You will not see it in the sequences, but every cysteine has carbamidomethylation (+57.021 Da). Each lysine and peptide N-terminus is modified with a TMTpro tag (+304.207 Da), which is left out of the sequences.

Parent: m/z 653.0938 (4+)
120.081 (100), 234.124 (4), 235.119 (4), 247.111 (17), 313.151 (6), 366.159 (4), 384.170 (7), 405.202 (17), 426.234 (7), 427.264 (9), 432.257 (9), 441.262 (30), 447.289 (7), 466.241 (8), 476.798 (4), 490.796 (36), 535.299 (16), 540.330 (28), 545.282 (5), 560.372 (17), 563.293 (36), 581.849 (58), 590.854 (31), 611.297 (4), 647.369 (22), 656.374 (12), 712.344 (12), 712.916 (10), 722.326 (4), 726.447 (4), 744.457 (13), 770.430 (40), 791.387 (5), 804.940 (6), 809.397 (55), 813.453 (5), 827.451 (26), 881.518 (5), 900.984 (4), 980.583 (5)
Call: AALPSHVVTMLDNFPTNLHPM (0.99)
Mass error: -0.2 ppm | Intensity explained: 92% | Bonds covered: 16 of 20 | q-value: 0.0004 | Protein: Citrate synthase, mitochondrial (Cs, Q9CZU6) | Protein positions: 145-165 | Observed mass: 2608.346 Da
Interpreted peaks: 247.11 y2, 384.17 y3, 611.30 y5, 712.34 y6, 809.40 y7, 405.20 y7(2+), 447.29 b2, 560.37 b3, 744.46 b5, 881.52 b6, 441.26 b6(2+), 980.58 b7, 490.80 b7(2+), 540.33 b8(2+), 590.85 b9(2+), 656.37 b10(2+), 712.92 b11(2+), 770.43 b12(2+), 827.45 b13(2+), 900.98 b14(2+), 366.16 y3-H2O, 791.39 y7-H2O, 726.45 b5-H2O, 432.26 b6-H2O(2+), 581.85 b9-H2O(2+), 647.37 b10-H2O(2+), 235.12 internal-HP, 313.15 internal-PTN, 426.23 internal-PTNL, 466.24 internal-TNLH, 563.29 internal-PTNLH, 120.08 imm F

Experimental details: The sample analysed here came from Mus musculus. The protease here was trypsin. For these spectra the fragmentation method was HCD.